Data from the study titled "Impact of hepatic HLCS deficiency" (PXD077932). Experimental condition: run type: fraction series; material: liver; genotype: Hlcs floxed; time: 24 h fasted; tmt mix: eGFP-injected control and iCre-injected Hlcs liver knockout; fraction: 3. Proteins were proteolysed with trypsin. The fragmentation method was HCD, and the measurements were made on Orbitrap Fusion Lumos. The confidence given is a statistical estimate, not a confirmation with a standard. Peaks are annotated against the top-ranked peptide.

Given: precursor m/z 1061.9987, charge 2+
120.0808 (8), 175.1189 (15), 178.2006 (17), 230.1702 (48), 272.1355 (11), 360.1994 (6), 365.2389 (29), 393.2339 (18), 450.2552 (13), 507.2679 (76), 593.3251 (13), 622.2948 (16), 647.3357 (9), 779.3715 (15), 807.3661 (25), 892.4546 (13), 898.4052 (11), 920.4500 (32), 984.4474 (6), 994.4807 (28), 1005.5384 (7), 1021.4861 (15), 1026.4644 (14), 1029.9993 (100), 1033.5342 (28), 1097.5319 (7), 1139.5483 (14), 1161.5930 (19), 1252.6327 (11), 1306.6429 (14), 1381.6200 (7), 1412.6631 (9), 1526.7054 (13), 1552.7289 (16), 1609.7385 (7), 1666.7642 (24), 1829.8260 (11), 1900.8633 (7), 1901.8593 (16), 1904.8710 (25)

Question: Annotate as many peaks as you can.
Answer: y1 175.1189 | y3 360.1994 | y4 507.2679 | y5 622.2948 | y7 898.4052 | y8 1026.4644 | y9 1139.5483 | y10 1252.6327 | y11 1412.6631 | y12 1526.7054 | b1 393.2339 | b2 450.2552 | b6 984.4474 | b7 1097.5319 | y2-NH3 272.1355 | y13-CH4SO 1609.7385 | y14-CH4SO 1666.7642 | b4-CH4SO 647.3357 | b5-CH4SO 807.3661 | b6-CH4SO 920.4500 | b7-CH4SO 1033.5342 | b8-CH4SO 1161.5930 | b11-CH4SO 1552.7289 | a1 365.2389 | prec-CH4SO++ 1029.9993 | imm F 120.0808 | whole tag 230.1702

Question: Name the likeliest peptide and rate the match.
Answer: (+229.16)-YGM(+15.99)NC(+57.02)LIQFEDFANR (99%)

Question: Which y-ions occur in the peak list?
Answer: y1, y3, y4, y5, y7, y8, y9, y10, y11 and y12.

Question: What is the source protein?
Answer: NADP-dependent malic enzyme (Me1, P06801), residues 236 to 250.